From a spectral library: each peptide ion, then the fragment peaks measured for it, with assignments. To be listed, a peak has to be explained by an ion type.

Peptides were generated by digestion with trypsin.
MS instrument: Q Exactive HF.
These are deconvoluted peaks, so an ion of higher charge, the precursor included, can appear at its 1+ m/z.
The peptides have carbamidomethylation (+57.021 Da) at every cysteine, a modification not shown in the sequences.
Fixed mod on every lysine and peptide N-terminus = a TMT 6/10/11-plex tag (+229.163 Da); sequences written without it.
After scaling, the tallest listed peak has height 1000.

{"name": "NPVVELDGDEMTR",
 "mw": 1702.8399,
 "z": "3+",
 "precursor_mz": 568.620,
 "data": [[158.09, 55, "y1-NH3"], [169.13, 30, "internal-PV-CO"], [173.05, 45, "internal-DG"], [175.12, 166, "y1"], [197.13, 73, "internal-PV"], [201.12, 47, "internal-VE-CO"], [229.12, 73, "internal-VE"], [230.17, 206, "intact tag"], [233.09, 25, "internal-MT"], [245.08, 43, "internal-DE"], [259.14, 77, "y2-NH3"], [276.16, 43, "y2"], [288.08, 56, "internal-DGD"], [302.10, 45, "internal-GDE"], [316.22, 98, "a1"], [344.21, 1000, "b1"], [390.18, 30, "y3-NH3"], [407.20, 97, "y3"], [417.12, 34, "internal-DGDE"], [441.26, 226, "b2"], [512.34, 176, "a3"], [518.24, 37, "y4-H2O"], [536.25, 256, "y4"], [540.33, 506, "b3"], [611.40, 54, "a4"], [639.40, 241, "b4"], [651.27, 30, "y5"], [708.29, 262, "y6"], [740.45, 34, "a5"], [768.44, 172, "b5"], [823.32, 165, "y7"], [936.40, 55, "y8"], [1065.45, 29, "y9"]]}
Confidence: very strong, 99%